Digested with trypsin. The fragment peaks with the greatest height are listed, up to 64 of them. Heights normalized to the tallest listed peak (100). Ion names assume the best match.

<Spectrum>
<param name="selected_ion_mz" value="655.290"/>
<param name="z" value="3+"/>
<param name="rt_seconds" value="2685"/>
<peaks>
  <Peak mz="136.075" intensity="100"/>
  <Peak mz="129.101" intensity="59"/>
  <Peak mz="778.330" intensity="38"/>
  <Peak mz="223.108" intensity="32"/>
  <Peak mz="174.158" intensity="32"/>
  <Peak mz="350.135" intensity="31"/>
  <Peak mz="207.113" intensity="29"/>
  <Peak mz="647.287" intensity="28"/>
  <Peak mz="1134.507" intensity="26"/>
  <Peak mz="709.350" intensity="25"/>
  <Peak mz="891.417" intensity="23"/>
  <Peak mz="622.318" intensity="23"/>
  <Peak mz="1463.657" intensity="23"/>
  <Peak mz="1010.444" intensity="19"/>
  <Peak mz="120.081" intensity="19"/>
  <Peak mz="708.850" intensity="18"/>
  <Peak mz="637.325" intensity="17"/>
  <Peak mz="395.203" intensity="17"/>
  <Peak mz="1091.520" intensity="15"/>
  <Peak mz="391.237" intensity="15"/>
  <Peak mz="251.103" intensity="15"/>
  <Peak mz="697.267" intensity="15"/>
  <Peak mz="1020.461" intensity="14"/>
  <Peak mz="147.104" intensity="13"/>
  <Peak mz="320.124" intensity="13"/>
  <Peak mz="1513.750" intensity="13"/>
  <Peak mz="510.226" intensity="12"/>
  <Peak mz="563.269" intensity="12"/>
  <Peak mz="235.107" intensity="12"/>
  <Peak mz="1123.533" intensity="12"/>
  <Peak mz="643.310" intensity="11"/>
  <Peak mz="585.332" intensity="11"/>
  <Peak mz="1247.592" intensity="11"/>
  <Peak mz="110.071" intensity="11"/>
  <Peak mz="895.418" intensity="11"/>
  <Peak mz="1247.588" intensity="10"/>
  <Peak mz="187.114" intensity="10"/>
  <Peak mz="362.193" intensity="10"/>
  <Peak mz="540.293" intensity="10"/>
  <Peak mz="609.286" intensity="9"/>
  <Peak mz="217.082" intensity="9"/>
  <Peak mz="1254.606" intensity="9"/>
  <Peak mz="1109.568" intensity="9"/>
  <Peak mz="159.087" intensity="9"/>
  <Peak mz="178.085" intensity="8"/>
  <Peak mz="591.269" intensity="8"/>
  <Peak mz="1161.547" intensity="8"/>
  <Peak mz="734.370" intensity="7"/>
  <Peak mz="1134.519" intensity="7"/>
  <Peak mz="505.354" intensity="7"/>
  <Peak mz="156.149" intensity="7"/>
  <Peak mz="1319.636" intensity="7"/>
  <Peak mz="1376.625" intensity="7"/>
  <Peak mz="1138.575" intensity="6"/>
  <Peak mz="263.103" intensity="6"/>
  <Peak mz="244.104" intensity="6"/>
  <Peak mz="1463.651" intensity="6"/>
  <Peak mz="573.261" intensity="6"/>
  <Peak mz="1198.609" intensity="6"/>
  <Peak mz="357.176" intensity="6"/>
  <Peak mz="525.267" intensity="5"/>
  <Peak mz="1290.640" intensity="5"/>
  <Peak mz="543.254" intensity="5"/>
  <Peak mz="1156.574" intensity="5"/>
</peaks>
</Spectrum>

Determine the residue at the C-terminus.
It is arginine (R).

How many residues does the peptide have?
16 residues in total.

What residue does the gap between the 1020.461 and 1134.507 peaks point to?
Spacing 114.046 -> asparagine (N), residue mass 114.043.

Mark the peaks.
[(395.20, "y3 +YGR"), (510.23, "y4 +D"), (647.29, "y5 +H"), (778.33, "y6 +M"), (891.42, "y7 +I"), (1020.46, "y8 +E"), (1134.51, "y9 +N"), (1247.59, "y10 +L"), (1376.63, "y11 +E"), (1463.66, "y12 +S"), (251.10, "b2 +YS"), (320.12, "b3-H2O"), (223.11, "a2"), (357.18, "int ELN"), (110.07, "H immonium"), (136.08, "Y immonium")]

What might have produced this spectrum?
{"YSSYSELNEIMHDYGR": "99%"}
Looks chimeric with: SFDVPPPVIDDASPYSQK, 3+, precursor 654.65. Ions: b2 235.11, b3 350.14, y4 525.27, y5 622.32, b6 643.31, y6 709.35, y8 895.42, y9 1010.44, y10 1123.53, y14 1513.75